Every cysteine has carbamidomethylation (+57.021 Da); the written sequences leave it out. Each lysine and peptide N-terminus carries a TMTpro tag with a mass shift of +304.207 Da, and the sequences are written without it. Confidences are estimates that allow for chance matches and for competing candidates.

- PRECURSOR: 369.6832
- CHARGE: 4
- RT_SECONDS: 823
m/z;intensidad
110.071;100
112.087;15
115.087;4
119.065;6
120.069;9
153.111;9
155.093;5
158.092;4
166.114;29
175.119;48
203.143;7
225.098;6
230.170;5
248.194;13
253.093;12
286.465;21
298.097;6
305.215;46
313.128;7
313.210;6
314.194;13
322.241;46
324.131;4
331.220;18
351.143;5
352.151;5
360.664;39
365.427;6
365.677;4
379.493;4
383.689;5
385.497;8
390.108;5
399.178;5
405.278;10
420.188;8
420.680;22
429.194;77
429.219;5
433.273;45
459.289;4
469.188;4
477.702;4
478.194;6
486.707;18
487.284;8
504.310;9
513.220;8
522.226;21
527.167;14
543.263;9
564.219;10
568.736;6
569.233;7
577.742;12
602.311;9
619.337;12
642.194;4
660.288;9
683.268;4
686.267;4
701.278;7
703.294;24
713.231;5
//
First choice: QADHCNDRR (firm, 99%)
Monoisotopic mass: 1474.7020 Da
Backbone bonds with an ion: 6 of 8
Protein: DIS3-like exonuclease 2 (Dis3l2, Q8CI75)
Residues: 733-741
Taxon: Mus musculus
Labelled peaks: 175.119 y1 | 331.220 y2 | 166.114 y2^2 | 360.664 y5^2 | 429.194 y6^2 | 286.465 y6^3 | 486.707 y7^2 | 522.226 y8^2 | 433.273 b1 | 504.310 b2 | 619.337 b3 | 158.092 y1-NH3 | 313.210 y2-H2O | 314.194 y2-NH3 | 429.219 y3-NH3 | 543.263 y4-NH3 | 703.294 y5-NH3 | 352.151 y5-NH3^2 | 420.188 y6-H2O^2 | 420.680 y6-NH3^2 | 477.702 y7-H2O^2 | 478.194 y7-NH3^2 | 513.220 y8-H2O^2 | 487.284 b2-NH3 | 602.311 b3-NH3 | 405.278 a1 | 365.427 precursor-NH3^4 | 225.098 DH-CO internal | 253.093 DH internal | 298.097 HC internal | 324.131 ADH internal | 390.108 CND internal | 527.167 DHCN internal | 110.071 immonium H | 112.087 immonium R-NH3 | 305.215 cleaved tag | 365.677 precursor-NH3^4+i

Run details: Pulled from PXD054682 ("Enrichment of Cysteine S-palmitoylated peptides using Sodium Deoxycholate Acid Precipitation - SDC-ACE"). The study's record names Acyrthosiphon pisum and Mus musculus. Sample details: material: tissue membrane protein fraction (pooled TMT mix of six tissues); tmt channels: kidney, heart, brain, liver, brown adipose tissue, white adipose tissue (2 replicates each), tissue mixture; extract: SDC-ACE enriched de-palmitoylated peptides; method: TMTpro labelling, high pH RP fractionation, Orbitrap Exploris 480, HCD; fraction: high pH fraction 04. The protease here was trypsin. How were the ions fragmented? By HCD.